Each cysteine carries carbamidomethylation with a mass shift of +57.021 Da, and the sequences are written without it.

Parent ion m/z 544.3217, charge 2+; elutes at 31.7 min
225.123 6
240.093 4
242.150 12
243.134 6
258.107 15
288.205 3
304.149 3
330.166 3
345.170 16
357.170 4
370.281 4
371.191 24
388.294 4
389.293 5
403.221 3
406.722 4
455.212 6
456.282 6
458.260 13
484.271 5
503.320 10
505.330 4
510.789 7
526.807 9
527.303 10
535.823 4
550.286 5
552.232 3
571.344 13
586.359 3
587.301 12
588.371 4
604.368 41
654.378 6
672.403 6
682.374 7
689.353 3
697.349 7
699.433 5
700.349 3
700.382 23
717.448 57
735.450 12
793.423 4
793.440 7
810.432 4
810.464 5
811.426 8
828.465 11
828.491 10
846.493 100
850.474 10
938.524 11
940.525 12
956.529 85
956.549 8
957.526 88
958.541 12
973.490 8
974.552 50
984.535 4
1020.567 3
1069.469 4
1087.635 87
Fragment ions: 388.294 -> y3 +KIK | 503.320 -> y4 +D | 604.368 -> y5 +T | 717.448 -> y6 +L | 846.493 -> y7 +E | 974.552 -> y8 +Q | 242.150 -> b2 +IQ | 371.191 -> b3 +E | 484.271 -> b4 +L | 700.349 -> b6 +TD | 370.281 -> y3-18 | 586.359 -> y5-18 | 699.433 -> y6-18 | 828.491 -> y7-18 | 956.549 -> y8-18 | 957.526 -> y8-17 | 225.123 -> b2-17 | 810.432 -> b7-18 | 811.426 -> b7-17 | 456.282 -> a4 | 1087.635 -> prec | 243.134 -> internal EL | 258.107 -> internal QE | 330.166 -> internal LTD | 458.260 -> internal LTDK
First choice: IQELTDKIK (prob. 99%)
Modifications: none; Calculated monoisotopic mass: 1086.6285 Da; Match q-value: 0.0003; Protein: Nonspecific lipid-transfer protein (CCNA_02337, A0A0H3CBU0); Residues: 4-12; Neutral mass: 1086.629 Da; Cleavage: one end was not made by the enzyme; Residues whose order the peaks leave open: K7-K9

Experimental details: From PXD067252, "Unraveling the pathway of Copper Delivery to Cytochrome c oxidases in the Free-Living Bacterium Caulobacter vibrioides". Species of origin: Caulobacter vibrioides NA1000. Recorded for this sample: strain: NA1000; material: whole cells. Proteins were digested with trypsin. The experiment used timsTOF Pro as its mass spectrometer.